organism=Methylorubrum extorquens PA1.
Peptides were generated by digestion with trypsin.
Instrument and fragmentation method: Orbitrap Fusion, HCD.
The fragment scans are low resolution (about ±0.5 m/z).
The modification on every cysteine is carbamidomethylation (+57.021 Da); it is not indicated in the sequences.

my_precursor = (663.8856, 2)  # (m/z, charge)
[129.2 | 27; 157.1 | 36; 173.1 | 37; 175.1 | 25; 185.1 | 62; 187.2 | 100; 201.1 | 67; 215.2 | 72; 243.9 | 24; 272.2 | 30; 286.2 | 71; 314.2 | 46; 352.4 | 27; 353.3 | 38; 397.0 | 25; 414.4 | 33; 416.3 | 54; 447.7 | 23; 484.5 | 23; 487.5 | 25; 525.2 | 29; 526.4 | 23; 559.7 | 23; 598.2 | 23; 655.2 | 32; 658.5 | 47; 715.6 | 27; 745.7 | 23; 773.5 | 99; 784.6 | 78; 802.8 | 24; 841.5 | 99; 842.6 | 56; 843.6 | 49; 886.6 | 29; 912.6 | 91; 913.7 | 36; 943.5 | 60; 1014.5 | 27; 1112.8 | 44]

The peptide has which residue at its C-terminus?
K, that is, lysine.

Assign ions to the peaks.
129.2 y1-H2O, 187.2 a2, 215.2 b2, 286.2 b3, 416.3 y4, 487.5 y5, 525.2 b6-H2O, 655.2 precursor-H2O^2+, 784.6 y8, 841.5 y9, 842.6 y9 M+1, 912.6 y10, 913.7 y10 M+1, 1112.8 y12

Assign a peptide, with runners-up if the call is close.
  TLAEAGPSIAGLVK: confident, 99%

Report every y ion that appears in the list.
y4, y5, y8, y9, y10 and y12.

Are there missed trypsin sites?
None present.

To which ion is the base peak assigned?
What appears at m/z 187.2 is a2, namely the first 2 residues (TL), charge 1+, minus CO.

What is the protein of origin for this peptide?
MCE family protein (KEC54_04460, A0A1P8QK54), residues 186 to 199.